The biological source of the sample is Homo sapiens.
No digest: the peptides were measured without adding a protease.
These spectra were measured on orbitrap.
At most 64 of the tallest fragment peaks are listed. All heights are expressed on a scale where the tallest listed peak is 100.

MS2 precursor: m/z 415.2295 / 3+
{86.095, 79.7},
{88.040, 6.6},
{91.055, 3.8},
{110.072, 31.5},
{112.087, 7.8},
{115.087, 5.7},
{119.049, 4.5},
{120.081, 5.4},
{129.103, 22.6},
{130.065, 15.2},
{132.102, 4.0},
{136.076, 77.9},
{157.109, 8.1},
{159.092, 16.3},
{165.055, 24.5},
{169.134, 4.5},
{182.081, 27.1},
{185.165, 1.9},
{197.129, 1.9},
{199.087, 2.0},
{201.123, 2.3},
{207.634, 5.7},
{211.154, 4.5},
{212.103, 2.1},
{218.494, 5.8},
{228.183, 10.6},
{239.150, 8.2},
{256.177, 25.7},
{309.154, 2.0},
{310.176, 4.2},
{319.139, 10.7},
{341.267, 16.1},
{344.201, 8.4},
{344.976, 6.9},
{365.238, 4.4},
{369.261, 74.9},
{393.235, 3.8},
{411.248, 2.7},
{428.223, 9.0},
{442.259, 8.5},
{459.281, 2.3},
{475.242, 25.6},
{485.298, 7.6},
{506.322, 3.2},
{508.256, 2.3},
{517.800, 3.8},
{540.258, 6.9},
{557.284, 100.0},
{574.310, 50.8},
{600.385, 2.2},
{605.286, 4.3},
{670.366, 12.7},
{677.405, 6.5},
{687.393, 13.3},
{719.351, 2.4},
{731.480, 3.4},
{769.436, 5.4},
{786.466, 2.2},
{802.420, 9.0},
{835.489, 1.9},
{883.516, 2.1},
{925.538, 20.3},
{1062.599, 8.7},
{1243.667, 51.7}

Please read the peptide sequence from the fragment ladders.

The uncharged mass of the precursor at m/z 415.2295 (3+) is 1242.667 Da.

y series, C-terminal residue first, counted from water plus a proton (19.018):
y1 182.081: +163.063 = Y
y2 319.139: +137.058 = H
y3 475.242: +156.103 = R
y4 574.310: +99.068 = V
y5 687.393: +113.083 = L/I
y6 802.420: +115.027 = D
From the end of the y ladder to the whole peptide (MH+): 441.25 = a gap (residues unknown)

For the b series, read from the N-terminus and start from a proton (1.007):
b2 256.177: +255.170 = a gap, perhaps R + V
b3 442.259: +186.082 = W
b4 557.284: +115.025 = D
b5 670.366: +113.082 = L/I
b6 769.436: +99.070 = V
b7 925.538: +156.102 = R
b8 1062.599: +137.061 = H
From the last b ion up to MH+ less water: 163.06 = Y

Combined: [255.170]WDLVRHY. These steps give only the mass of each gap. Each L may be isoleucine.

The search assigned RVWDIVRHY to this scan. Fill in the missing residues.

255.170 = RV (calculated 255.170)
The whole peptide comes to 1242.662 Da, against 1242.667 measured.

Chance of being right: 99%
Fragment assignments: {"86.095": "immonium L/I", "88.040": "immonium D", "110.072": "immonium H", "112.087": "immonium R-NH3", "120.081": "b2-NH3++", "136.076": "immonium Y", "159.092": "immonium W", "182.081": "y1", "228.183": "a2", "239.150": "b2-NH3", "256.177": "b2", "319.139": "y2", "344.201": "y5++", "369.261": "internal IVR", "393.235": "internal VRH", "442.259": "b3", "475.242": "y3", "506.322": "internal IVRH", "540.258": "b4-NH3", "557.284": "b4", "574.310": "y4", "670.366": "b5", "687.393": "y5", "769.436": "b6", "802.420": "y6", "925.538": "b7", "1062.599": "b8", "1243.667": "precursor"}